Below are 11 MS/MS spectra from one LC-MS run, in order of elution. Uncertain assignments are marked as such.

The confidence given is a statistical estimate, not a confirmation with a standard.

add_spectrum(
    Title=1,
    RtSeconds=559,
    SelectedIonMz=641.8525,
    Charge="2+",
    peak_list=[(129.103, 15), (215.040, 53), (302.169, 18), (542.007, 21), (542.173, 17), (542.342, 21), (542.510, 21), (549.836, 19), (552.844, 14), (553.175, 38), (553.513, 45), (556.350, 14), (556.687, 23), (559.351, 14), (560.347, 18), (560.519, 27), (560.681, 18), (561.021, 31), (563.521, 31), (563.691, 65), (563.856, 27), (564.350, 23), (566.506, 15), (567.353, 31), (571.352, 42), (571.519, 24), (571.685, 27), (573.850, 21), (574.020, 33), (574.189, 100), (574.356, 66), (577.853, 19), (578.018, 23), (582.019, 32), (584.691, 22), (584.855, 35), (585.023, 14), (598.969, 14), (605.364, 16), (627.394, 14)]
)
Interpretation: unassigned

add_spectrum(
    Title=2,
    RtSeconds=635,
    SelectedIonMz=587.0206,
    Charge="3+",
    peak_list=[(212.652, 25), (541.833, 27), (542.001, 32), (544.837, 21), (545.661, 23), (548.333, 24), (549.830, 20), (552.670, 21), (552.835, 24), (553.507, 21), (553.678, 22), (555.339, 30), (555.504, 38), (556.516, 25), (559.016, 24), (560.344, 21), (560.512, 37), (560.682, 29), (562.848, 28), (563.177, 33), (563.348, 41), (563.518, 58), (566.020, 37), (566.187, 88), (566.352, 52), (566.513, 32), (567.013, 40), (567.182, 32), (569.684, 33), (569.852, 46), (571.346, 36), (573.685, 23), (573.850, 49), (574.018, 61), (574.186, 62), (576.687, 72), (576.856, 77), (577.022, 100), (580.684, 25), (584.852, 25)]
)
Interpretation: unassigned

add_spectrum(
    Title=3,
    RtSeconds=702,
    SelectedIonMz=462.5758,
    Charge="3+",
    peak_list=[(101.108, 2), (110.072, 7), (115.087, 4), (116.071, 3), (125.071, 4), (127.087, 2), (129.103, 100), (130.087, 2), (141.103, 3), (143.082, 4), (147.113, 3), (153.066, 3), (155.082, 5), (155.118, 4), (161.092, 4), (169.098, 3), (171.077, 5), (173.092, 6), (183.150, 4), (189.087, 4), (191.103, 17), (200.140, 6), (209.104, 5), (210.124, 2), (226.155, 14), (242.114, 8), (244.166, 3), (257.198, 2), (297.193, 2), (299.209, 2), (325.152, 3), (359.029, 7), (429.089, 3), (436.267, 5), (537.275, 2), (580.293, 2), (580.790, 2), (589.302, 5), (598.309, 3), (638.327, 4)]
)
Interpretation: KVAHSDKPGSTSTA (0.90)
Interpreted peaks:
m/z 191.103: y2
m/z 242.114: PGS internal
m/z 110.072: immonium H
m/z 173.092: y2-H2O
m/z 436.267: b4
m/z 589.302: b12-H2O 2+
m/z 638.327: b6
m/z 141.103: b3-H2O 2+
m/z 598.309: b12 2+
m/z 299.209: b3
m/z 210.124: b4-NH3 2+
m/z 101.108: a1

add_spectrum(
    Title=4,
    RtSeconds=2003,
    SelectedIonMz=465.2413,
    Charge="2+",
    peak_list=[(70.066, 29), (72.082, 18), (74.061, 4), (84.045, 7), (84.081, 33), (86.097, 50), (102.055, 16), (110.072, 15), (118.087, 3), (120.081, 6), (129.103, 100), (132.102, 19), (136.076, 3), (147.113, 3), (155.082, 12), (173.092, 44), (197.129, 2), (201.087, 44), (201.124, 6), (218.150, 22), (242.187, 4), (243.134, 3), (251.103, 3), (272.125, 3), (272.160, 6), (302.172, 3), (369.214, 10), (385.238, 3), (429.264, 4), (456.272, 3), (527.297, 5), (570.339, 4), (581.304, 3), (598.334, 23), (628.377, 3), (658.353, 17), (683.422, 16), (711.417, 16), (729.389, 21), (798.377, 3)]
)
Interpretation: no reliable match

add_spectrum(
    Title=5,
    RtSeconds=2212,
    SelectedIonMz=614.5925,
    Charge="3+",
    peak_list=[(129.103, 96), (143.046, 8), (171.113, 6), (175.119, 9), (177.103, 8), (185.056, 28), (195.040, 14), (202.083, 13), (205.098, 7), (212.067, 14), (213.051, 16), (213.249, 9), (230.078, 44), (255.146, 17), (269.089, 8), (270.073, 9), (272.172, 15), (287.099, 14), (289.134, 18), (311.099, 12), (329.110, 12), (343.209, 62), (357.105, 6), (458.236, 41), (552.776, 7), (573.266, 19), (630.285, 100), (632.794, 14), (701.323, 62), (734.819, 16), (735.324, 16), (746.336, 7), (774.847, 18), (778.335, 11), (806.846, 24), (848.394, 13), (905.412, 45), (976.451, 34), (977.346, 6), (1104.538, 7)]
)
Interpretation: DNGSGM[+15.9949]CKAGFGGDDAPRA (0.80); else DNGSGM[+15.9949]CKAGGFGDDAPRA (0.05)
Interpreted peaks (top candidate):
m/z 701.323: y7
m/z 343.209: y3
m/z 905.412: y9
m/z 230.078: b2
m/z 806.846: y17 2+
m/z 774.847: y17-CH4SO 2+
m/z 735.324: y15 2+ isotope
m/z 734.819: y15 2+
m/z 213.051: b2-NH3
m/z 212.067: b2-H2O
m/z 287.099: b3
m/z 632.794: y13 2+
m/z 202.083: a2
m/z 778.335: y16 2+
m/z 270.073: b3-NH3
m/z 177.103: GF-CO internal
m/z 269.089: b3-H2O
m/z 205.098: GF internal
m/z 746.336: y16-CH4SO 2+
m/z 357.105: b4-NH3

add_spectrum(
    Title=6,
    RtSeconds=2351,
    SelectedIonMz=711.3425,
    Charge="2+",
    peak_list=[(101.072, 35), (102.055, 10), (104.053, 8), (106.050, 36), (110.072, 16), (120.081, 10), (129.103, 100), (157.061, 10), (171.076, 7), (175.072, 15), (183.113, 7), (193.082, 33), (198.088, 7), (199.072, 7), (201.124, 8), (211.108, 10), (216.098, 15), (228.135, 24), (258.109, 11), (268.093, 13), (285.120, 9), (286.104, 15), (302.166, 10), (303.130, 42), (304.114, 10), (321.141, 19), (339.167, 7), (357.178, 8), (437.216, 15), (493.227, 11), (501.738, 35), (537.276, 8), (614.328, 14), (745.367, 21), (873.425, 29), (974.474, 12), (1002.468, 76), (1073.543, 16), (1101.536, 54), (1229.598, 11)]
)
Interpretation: LSRQEMQEVQSS (0.99)
Interpreted peaks:
m/z 1002.468: b8
m/z 1101.536: b9
m/z 303.130: y3-H2O
m/z 106.050: y1
m/z 101.072: immonium Q
m/z 501.738: b8 2+
m/z 193.082: y2
m/z 873.425: b7
m/z 228.135: VQ internal
m/z 745.367: b6
m/z 321.141: y3
m/z 1073.543: a9
m/z 216.098: QS internal
m/z 175.072: y2-H2O
m/z 437.216: b7 2+
m/z 614.328: b5
m/z 974.474: a8
m/z 258.109: QE internal
m/z 1229.598: b10
m/z 493.227: b8-NH3 2+
m/z 102.055: immonium E
m/z 304.114: y3-NH3
m/z 104.053: immonium M
m/z 357.178: QEV internal
m/z 201.124: b2
m/z 198.088: QS-H2O internal
m/z 183.113: b2-H2O
m/z 339.167: QEV-H2O internal

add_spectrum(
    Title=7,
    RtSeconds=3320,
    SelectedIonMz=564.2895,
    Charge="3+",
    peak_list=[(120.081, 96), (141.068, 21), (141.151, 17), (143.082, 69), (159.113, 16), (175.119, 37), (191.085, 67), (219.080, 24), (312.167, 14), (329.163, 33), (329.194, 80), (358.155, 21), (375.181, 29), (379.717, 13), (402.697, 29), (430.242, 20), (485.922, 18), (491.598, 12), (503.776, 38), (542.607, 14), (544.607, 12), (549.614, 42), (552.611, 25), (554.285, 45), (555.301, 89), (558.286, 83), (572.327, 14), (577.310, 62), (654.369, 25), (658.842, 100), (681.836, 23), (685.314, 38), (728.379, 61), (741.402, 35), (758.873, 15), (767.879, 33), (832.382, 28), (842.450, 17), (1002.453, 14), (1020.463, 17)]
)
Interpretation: unidentified

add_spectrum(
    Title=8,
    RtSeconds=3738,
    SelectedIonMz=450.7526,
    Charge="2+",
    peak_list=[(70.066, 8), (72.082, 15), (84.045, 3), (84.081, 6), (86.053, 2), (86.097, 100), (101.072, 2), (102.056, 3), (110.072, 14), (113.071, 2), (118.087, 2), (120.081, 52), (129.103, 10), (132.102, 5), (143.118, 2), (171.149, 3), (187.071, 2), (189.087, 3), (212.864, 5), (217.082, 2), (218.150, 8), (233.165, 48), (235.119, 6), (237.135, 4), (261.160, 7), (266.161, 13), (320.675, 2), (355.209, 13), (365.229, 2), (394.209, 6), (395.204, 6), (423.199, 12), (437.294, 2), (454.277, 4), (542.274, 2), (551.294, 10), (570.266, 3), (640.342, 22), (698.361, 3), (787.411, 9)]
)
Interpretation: LFGEVHKA (0.85)
Interpreted peaks:
m/z 86.097: immonium L/I
m/z 120.081: immonium F
m/z 233.165: a2
m/z 640.342: y6
m/z 72.082: immonium V
m/z 110.072: immonium H
m/z 266.161: HK internal
m/z 355.209: y3
m/z 423.199: GEVH internal
m/z 787.411: y7
m/z 218.150: y2
m/z 261.160: b2
m/z 84.081: immonium K-NH3
m/z 394.209: y7 2+
m/z 454.277: y4
m/z 237.135: VH internal
m/z 102.056: immonium E
m/z 84.045: immonium E-H2O
m/z 365.229: VHK internal
m/z 320.675: y6 2+
m/z 187.071: GE internal

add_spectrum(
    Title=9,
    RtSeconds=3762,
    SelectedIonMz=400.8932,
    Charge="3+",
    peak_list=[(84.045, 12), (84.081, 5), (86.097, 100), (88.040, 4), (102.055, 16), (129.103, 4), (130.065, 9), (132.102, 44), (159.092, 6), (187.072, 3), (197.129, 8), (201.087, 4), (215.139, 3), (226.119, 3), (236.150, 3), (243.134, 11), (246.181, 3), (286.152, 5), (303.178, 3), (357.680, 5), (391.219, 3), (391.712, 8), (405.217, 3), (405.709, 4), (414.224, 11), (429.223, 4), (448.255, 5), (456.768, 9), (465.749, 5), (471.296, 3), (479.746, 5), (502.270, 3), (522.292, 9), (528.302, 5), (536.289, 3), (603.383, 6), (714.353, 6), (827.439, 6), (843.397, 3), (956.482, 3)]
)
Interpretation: REKGNEILEL (0.80)
Interpreted peaks:
m/z 86.097: immonium L/I
m/z 132.102: y1
m/z 102.055: immonium E
m/z 84.045: immonium E-H2O
m/z 243.134: y2-H2O
m/z 414.224: b7 2+
m/z 827.439: b7
m/z 714.353: b6
m/z 357.680: b6 2+
m/z 84.081: immonium K-NH3
m/z 286.152: b2
m/z 405.709: b7-NH3 2+
m/z 405.217: b7-H2O 2+

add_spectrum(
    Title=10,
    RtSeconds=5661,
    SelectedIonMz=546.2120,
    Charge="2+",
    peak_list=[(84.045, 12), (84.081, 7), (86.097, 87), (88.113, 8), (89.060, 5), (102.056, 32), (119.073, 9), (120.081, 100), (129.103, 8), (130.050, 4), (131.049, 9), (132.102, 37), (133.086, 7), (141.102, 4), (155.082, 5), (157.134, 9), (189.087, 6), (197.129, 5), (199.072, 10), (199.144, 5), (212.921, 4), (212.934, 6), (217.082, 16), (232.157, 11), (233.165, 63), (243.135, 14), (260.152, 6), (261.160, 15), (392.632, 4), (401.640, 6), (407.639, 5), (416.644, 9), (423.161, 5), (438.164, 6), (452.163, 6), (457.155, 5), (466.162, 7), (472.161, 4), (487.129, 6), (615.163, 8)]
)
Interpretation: none found

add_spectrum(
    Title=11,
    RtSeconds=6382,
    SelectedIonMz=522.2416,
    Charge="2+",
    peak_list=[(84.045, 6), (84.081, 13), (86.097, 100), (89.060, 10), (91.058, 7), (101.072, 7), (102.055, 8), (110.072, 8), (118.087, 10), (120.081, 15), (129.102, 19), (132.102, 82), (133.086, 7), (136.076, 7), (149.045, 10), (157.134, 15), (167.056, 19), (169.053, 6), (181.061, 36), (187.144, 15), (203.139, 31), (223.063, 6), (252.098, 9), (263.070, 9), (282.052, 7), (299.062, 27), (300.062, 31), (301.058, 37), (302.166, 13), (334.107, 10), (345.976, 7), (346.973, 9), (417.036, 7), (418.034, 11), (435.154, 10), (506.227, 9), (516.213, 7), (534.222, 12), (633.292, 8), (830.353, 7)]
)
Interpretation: no peptide assigned

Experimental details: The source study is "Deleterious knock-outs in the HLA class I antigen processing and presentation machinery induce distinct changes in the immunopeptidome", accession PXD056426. Sample from Homo sapiens. Recorded for this sample: strain: HAP1; material: cultured cells; extract: HLA class I immunopeptides (W6/32 immunoprecipitation). The peptides were measured without protease digestion. Setup: Q Exactive HF, HCD.